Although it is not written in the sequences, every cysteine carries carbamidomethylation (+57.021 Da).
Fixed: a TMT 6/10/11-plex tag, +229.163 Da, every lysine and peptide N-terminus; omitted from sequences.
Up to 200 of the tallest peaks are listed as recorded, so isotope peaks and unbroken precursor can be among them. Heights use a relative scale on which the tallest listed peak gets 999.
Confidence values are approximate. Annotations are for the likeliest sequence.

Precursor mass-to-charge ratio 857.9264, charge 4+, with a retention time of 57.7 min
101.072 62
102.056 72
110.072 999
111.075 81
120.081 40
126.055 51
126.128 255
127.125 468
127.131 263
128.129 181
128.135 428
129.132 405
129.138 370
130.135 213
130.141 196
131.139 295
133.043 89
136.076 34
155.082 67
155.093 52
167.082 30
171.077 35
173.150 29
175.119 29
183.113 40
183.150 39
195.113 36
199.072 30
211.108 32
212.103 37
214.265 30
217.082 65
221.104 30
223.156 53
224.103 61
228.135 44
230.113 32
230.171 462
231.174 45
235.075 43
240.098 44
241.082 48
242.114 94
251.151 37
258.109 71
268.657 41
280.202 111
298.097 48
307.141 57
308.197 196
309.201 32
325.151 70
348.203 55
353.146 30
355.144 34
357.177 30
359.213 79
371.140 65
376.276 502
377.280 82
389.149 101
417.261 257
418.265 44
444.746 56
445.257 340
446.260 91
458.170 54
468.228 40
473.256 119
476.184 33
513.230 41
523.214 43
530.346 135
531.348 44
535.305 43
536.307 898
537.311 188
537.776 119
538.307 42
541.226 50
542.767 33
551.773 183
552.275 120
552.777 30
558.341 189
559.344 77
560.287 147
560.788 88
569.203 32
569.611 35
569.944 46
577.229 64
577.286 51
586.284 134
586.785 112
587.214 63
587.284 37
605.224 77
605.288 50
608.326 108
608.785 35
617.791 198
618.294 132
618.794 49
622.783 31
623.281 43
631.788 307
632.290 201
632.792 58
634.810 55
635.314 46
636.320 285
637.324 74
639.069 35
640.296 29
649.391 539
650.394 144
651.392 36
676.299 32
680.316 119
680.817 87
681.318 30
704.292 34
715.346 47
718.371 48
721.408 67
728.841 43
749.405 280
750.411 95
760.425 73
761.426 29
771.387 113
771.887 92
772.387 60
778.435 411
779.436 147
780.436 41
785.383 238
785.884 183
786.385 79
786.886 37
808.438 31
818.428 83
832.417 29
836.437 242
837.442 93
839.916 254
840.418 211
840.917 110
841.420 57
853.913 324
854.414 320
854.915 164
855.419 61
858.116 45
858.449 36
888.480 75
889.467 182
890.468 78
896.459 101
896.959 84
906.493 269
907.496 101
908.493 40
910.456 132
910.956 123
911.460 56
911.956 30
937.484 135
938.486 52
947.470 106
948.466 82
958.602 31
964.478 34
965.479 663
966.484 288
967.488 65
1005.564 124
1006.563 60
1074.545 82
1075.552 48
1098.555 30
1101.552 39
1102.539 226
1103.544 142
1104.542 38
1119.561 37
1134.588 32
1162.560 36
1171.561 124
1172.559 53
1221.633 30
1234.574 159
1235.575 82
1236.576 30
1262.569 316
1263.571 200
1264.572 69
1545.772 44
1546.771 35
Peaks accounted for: Imm-Q at 101.07, Imm-E at 102.06, Imm-H at 110.07, Imm-H iso1 at 111.08, reporter ion at 126.13, reporter ion at 127.13, reporter ion at 127.13, reporter ion at 128.13, reporter ion at 128.14, reporter ion at 129.13, reporter ion at 129.14, reporter ion at 130.14, reporter ion at 130.14, reporter ion at 131.14, Imm-C(cam) at 133.04, Imm-Y at 136.08, internal-PG at 155.08, internal-PP at 195.11, internal-SE-H2O at 199.07, internal-SE at 217.08, internal-LH-CO at 223.16, internal-PGS-H2O at 224.10, internal-VQ at 228.14, internal-QE-CO at 230.11, whole tag at 230.17, whole tag iso1 at 231.17, internal-SM[Oxidation] at 235.08, internal-QE-H2O at 240.10, internal-PGS at 242.11, internal-LH at 251.15, internal-QE at 258.11, y2++ at 268.66, internal-HC at 298.10, internal-PPL at 308.20, internal-PPL iso1 at 309.20, internal-PLH at 348.20, internal-CPP at 355.14, internal-EVQ at 357.18, b1 at 359.21, y1 at 376.28, y1 iso1 at 377.28, internal-PGSM[Oxidation] at 389.15, y5-H2O++ at 444.75, a2 at 445.26, a2 iso1 at 446.26, internal-CPPL at 468.23, b2 at 473.26, internal-PGSM[Oxidation]S at 476.18, y2 at 536.31, y2 iso1 at 537.31, b7-H2O++ at 542.77, b7++ at 551.77, b7++ iso1 at 552.28, b7++ iso2 at 552.78, internal-PPLHI at 558.34, internal-PPLHI iso1 at 559.34, b12+++ at 569.61, b12+++ iso1 at 569.94, internal-PGSM[Oxidation]SE at 605.22, a3 at 608.33, b8-H2O++ at 622.78, b8-NH3++ at 623.28, b8++ at 631.79, b8++ iso1 at 632.29, b8++ iso2 at 632.79, b3 at 636.32, b3 iso1 at 637.32, y3 at 649.39, y3 iso1 at 650.39, y3 iso2 at 651.39, b9++ at 680.32, b9++ iso1 at 680.82, b9++ iso2 at 681.32, a4 at 721.41, b10++ at 728.84, b4 at 749.41, b4 iso1 at 750.41, y4-H2O at 760.43, y4-H2O iso1 at 761.43, y4 at 778.44, y4 iso1 at 779.44, y4 iso2 at 780.44, b11++ at 785.38, b11++ iso1 at 785.88, b11++ iso2 at 786.39, b11++ iso3 at 786.89, a5 at 808.44, b5-H2O at 818.43, b5 at 836.44, b5 iso1 at 837.44, b12++ at 853.91, b12++ iso1 at 854.41, b12++ iso2 at 854.92, b12++ iso3 at 855.42, y5-H2O at 888.48, y5-NH3 at 889.47, y5-NH3 iso1 at 890.47, y5 at 906.49, y5 iso1 at 907.50, y5 iso2 at 908.49, b13++ at 910.46, b13++ iso1 at 910.96, b13++ iso2 at 911.46, b13++ iso3 at 911.96, a6 at 937.48, a6 iso1 at 938.49, b6-H2O at 947.47, b6-H2O iso1 at 948.47, b6 at 965.48, b6 iso1 at 966.48, b6 iso2 at 967.49, y6 at 1005.56, y6 iso1 at 1006.56, a7 at 1074.55, a7 iso1 at 1075.55, b7 at 1102.54, b7 iso1 at 1103.54, b7 iso2 at 1104.54, y8 at 1221.63, a8 at 1234.57, a8 iso1 at 1235.58, a8 iso2 at 1236.58, b8 at 1262.57, b8 iso1 at 1263.57, b8 iso2 at 1264.57, y12-CH4SO at 1545.77, y12-CH4SO iso1 at 1546.77
Suggested sequence: ENYLSEHCPPLHIPGSM[Oxidation]SEVQELCK (0.99)
Mass error: +4.3 ppm
Bonds covered: 20 of 24
From protein: Troponin I, fast skeletal muscle (Tnni2, P13412)
Protein's organism: Mus musculus
Residues whose order the peaks leave open: P14-M17, S18-E19

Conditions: Sample source (organism): Mus musculus. Sample details: material: skeletal muscle. The protease used was trypsin. Measured on Q Exactive HF.